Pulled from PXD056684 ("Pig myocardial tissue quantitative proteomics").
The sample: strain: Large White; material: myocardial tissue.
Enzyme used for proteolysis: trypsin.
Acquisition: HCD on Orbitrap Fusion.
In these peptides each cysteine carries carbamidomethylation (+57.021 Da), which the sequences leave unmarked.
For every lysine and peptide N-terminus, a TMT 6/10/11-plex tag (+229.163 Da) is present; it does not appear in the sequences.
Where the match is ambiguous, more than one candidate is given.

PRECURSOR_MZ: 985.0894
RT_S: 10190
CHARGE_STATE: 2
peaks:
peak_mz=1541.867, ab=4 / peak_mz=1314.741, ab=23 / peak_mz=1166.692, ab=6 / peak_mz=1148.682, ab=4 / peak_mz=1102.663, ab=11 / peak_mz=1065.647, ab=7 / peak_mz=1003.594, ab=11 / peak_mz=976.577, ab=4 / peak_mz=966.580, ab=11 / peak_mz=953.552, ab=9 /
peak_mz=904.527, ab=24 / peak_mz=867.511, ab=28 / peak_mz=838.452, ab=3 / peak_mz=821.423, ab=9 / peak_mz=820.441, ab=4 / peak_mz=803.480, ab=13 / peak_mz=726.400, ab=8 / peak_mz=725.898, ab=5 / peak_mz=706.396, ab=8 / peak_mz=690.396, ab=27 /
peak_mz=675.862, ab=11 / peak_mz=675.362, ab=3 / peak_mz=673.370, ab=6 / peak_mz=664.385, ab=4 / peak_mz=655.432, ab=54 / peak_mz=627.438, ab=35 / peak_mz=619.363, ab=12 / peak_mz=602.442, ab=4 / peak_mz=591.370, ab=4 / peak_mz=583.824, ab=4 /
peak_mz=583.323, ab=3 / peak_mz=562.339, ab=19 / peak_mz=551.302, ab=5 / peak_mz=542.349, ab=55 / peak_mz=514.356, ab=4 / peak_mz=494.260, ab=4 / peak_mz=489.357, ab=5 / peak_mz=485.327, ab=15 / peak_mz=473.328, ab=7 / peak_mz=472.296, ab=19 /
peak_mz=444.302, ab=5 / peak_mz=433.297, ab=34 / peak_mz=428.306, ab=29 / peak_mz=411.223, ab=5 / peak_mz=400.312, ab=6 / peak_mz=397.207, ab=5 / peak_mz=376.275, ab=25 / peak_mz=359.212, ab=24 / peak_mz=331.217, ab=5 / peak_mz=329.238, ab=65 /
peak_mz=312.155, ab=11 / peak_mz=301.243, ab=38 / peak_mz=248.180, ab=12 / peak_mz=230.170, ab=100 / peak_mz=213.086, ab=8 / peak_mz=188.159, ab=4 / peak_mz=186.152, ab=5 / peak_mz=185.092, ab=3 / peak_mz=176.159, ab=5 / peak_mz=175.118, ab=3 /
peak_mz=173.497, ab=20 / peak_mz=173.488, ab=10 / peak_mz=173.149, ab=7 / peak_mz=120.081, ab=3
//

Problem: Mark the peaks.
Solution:
376.275,y1 +K
433.297,y2 +G
562.339,y3 +E
690.396,y4 +Q
803.480,y5 +I
904.527,y6 +T
1003.594,y7 +V
1102.663,y8 +V
1314.741,y10 +PD
1541.867,y13 +GGL
329.238,b1 +V
428.306,b2 +V
485.327,b3 +G
542.349,b4 +G
655.432,b5 +L
867.511,b7 +PD
966.580,b8 +V
1065.647,b9 +V
1166.692,b10 +T
673.370,y4-NH3
1148.682,b10-H2O
301.243,a1
400.312,a2
514.356,a4
627.438,a5
976.577,p-NH3 2+
185.092,internal PD-CO
213.086,internal PD
312.155,internal PDV
411.223,internal PDVV
230.170,intact tag

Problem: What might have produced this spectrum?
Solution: VVGGLPDVVTIQEGK (prob. 99%)

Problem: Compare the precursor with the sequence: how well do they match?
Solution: A theoretical m/z of 985.0903 puts the error at -1.0 ppm.

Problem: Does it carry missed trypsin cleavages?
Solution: No site was missed.

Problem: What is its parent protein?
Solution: Myomesin-1 (MYOM1, A0A480KXA1), residues 1542 to 1556; the same sequence is also encoded elsewhere (other genes: 4).

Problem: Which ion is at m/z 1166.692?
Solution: The identity of the m/z 1166.692 peak is b10: the first 10 residues (VVGGLPDVVT), charge 1+.